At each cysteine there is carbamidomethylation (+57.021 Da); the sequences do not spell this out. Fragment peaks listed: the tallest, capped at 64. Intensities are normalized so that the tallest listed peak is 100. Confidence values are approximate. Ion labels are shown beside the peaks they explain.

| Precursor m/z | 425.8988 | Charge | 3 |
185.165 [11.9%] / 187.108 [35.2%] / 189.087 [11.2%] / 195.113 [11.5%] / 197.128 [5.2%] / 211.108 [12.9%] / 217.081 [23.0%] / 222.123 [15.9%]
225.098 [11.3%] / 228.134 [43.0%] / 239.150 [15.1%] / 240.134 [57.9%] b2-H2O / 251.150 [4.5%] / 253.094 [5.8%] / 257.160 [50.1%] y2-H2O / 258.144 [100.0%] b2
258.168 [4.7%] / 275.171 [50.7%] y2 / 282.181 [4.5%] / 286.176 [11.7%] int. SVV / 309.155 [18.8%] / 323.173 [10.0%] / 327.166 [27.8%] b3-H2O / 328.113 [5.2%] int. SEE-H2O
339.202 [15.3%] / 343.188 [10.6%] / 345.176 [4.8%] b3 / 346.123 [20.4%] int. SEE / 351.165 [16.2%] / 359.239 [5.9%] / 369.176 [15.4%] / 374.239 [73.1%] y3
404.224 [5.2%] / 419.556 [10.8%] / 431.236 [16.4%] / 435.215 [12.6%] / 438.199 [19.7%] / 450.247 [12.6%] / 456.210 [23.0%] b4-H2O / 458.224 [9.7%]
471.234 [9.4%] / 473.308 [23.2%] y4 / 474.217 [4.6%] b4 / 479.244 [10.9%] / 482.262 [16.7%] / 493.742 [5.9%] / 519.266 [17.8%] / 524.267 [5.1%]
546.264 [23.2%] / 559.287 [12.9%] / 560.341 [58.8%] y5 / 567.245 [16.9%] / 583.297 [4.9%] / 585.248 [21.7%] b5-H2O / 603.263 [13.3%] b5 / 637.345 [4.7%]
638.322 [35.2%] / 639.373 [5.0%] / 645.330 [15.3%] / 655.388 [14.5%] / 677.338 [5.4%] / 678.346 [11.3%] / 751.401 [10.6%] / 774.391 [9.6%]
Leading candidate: EKSEELSVVQK
Probability: 99%
Mods: none
Elemental formula: C54H94N14O21
Bonds covered: 8 of 10
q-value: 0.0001
Protein: Kinesin (LMXM_34_2090, E9B687)
Order not fixed by the main ion series: E1-K2, Q10-K11
Probable co-eluting peptide: RWRPGTCAIR (3+), giving 343.19 b2 | 359.24 y3 | 519.27 y4 | 677.34 y6 | 774.39 y7

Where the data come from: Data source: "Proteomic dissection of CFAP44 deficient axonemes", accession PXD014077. The sample was prepared from Leishmania mexicana MHOM/GT/2001/U1103. The sample: strain: MHOM/GT/2001/U1103 Cas9 T7; material: flagellar skeletons (axonemes) of promastigotes; genotype: parental (Cas9 T7); extract: detergent- and salt-insoluble flagellar skeleton fraction. enzyme=trypsin. Fragmentation by HCD; spectra measured on Q Exactive.